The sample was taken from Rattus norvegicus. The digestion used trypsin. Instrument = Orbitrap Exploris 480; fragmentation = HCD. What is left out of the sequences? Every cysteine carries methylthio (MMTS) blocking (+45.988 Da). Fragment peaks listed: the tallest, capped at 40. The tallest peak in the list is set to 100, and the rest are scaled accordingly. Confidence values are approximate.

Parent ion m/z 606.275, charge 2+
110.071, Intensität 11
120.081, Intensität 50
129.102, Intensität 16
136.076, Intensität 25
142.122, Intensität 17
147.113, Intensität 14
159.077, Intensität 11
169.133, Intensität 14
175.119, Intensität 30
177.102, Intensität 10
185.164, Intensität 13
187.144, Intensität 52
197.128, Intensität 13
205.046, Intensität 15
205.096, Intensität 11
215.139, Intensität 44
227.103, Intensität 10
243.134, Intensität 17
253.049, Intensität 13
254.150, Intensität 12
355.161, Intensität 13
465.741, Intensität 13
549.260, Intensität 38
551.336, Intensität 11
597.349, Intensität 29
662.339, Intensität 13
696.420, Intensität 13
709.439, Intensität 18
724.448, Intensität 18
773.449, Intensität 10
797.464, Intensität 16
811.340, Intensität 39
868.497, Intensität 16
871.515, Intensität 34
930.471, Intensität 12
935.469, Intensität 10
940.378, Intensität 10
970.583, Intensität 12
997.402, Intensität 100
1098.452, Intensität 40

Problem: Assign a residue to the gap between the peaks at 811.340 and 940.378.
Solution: Here the gap is 129.038, a match for glutamate (E) with its residue mass of 129.043.

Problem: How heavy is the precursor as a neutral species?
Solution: 1210.535 Da, which is the difference m/z − 1.00728 multiplied by 2.

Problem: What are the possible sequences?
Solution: LTGECLGWMR, 0.99

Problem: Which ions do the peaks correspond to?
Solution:
997.402,y8
187.144,a2
215.139,b2
1098.452,y9
811.340,y6
549.260,y4
175.119,y1
662.339,y5
197.128,b2-H2O
254.150,b3-H2O
159.077,int(TG)
940.378,y7

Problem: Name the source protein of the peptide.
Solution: Desmoplakin (Dsp, F1LMV6), residues 194 to 203.

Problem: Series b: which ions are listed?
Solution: b2.

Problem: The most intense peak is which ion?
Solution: The peak at m/z 997.402 is y8: the last 8 residues (GECLGWMR), charge 1+.